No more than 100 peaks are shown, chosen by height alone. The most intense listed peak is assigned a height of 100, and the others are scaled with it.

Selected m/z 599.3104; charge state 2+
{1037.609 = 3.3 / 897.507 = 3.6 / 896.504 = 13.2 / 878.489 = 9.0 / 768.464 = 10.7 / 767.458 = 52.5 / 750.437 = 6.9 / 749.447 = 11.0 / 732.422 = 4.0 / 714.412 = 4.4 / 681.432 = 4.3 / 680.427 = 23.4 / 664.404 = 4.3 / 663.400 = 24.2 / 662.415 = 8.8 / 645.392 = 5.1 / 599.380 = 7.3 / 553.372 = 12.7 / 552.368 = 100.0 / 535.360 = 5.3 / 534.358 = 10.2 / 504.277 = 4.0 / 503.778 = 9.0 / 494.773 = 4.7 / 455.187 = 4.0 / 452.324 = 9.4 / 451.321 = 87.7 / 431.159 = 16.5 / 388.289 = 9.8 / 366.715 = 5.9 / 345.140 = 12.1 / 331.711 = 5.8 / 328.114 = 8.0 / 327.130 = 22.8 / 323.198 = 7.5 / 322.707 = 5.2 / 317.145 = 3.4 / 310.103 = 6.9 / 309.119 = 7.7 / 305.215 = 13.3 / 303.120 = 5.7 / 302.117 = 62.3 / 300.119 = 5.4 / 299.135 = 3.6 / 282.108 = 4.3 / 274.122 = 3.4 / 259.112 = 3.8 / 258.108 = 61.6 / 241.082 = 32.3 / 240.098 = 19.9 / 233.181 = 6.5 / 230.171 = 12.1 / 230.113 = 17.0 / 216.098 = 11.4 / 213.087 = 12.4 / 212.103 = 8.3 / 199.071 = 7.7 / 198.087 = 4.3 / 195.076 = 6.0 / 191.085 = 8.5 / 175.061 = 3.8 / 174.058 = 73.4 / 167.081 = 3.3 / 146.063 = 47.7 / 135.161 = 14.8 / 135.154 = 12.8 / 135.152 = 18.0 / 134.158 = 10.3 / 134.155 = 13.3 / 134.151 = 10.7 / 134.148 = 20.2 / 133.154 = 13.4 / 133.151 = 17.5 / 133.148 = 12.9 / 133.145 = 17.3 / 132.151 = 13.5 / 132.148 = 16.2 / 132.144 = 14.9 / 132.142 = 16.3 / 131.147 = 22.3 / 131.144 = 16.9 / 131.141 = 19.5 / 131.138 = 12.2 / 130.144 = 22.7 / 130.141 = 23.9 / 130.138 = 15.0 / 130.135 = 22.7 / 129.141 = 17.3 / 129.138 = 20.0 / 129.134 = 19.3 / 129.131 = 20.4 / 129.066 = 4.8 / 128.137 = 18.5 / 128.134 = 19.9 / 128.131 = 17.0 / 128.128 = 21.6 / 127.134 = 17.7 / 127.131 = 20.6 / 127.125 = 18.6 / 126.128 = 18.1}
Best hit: [Acetyl]-MQESQTK[TMTpro] - 99%
Modified residues: acetylation on the N-terminus and a TMTpro tag on K7
Formula: C43[13C]7H85N11[15N]2O18S
Share of listed intensity explained: 88%
Bond coverage: 6 of 6
Source protein: Brefeldin A-inhibited guanine nucleotide-exchange protein 2 (ARFGEF2, Q9Y6D5)
Organism: Homo sapiens
Measured neutral mass: 1196.606 Da
Residues the ladder does not order: none
Identified fragments: reporter 126.13; reporter 127.13; reporter 127.13; reporter 127.13; reporter 128.13; reporter 128.13; reporter 128.13; reporter 128.14; reporter 129.13; reporter 129.13; reporter 129.14; reporter 129.14; reporter 130.14; reporter 130.14; reporter 130.14; reporter 130.14; reporter 131.14; reporter 131.14; reporter 131.14; reporter 131.15; reporter 132.14; reporter 132.14; reporter 132.15; reporter 132.15; reporter 133.15; reporter 133.15; reporter 133.15; reporter 133.15; reporter 134.15; reporter 134.15; reporter 134.16; reporter 134.16; reporter 135.15; reporter 135.15; reporter 135.16; a1 146.06; b1 174.06; b1 M+1 175.06; SQ-H2O internal 198.09; QT-H2O internal 212.10; SQ internal 216.10; QT internal 230.11; QE-H2O internal 240.10; QE internal 258.11; QE internal M+1 259.11; a2 274.12; SQT-H2O internal 299.14; b2 302.12; b2 M+1 303.12; intact tag 305.22; SQT internal 317.15; QES-H2O internal 327.13; QES internal 345.14; b3 431.16; y1 451.32; y1 M+1 452.32; y6-H2O 2+ 503.78; y6-H2O 2+ M+1 504.28; y2-H2O 534.36; y2-H2O M+1 535.36; y2 552.37; y2 M+1 553.37; y3-H2O 662.42; y3-NH3 663.40; y3-NH3 M+1 664.40; y3 680.43; y3 M+1 681.43; y4-H2O 749.45; y4-NH3 750.44; y4 767.46; y4 M+1 768.46; y5-H2O 878.49; y5 896.50; y5 M+1 897.51

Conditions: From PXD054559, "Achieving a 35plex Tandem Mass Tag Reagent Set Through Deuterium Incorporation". Taxon: Homo sapiens. Experimental condition: material: cells. Digest: trypsin. Precursors were fragmented using HCD.